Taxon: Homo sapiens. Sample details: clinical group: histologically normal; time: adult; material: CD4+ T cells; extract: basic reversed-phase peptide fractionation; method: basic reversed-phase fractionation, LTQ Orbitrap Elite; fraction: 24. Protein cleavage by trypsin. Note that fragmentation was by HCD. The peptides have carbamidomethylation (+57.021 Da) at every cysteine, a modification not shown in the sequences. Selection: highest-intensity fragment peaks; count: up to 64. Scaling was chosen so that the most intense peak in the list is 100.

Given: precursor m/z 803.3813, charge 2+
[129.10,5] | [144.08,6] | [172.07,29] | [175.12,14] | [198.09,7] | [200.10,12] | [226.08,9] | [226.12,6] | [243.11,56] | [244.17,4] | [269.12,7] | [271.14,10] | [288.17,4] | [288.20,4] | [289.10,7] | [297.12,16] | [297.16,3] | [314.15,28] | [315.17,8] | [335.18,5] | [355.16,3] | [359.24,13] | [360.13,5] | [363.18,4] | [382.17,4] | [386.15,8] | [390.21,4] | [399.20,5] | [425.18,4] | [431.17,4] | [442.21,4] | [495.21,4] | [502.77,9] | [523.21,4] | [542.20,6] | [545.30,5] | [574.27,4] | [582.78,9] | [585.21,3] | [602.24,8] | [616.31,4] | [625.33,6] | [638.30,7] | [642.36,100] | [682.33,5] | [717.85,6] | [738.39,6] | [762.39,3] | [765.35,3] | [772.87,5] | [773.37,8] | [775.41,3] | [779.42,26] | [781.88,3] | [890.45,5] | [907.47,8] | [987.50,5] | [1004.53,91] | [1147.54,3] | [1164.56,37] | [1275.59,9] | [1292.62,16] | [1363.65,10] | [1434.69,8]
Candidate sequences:
1) (carb)-QAAQCPQHPGEALR [99%]
Formula: C65H104N24O22S; Monoisotopic mass: 1604.7478 Da; Matched intensity: 87%; Cleavages seen: 12 of 13; Order not fixed by the main ion series: G10-E11
Assignments: y(6) = 642.36; y(9) = 1004.53; b(2) = 243.11; y(10) = 1164.56; b(1) = 172.07; b(3) = 314.15; y(7) = 779.42; b(3)-NH3 = 297.12; y(11) = 1292.62; y(1) = 175.12; y(3) = 359.24; internal AQ = 200.10; internal AAQ = 271.14; y(12) = 1363.65; y(10)++ = 582.78; y(11)-NH3 = 1275.59; y(9)++ = 502.77; b(2)-NH3 = 226.08; internal QCP = 386.15; y(8) = 907.47; y(13) = 1434.69; b(5) = 602.24; y(11)-NH3++ = 638.30; internal QC = 289.10; a(1) = 144.08; y(13)++ = 717.85; y(6)-NH3 = 625.33; internal PQ = 226.12; y(12)++ = 682.33; internal AQC = 360.13; y(9)-NH3 = 987.50; y(8)-NH3 = 890.45; y(5) = 545.30; internal PQH = 363.18; b(4) = 442.21; y(2) = 288.20; y(7)++ = 390.21; b(4)-NH3 = 425.18; internal AAQC = 431.17; internal CPQH = 523.21; y(10)-NH3++ = 574.27; internal PGEA = 355.16; b(5)-NH3 = 585.21; y(10)-NH3 = 1147.54; y(7)-NH3 = 762.39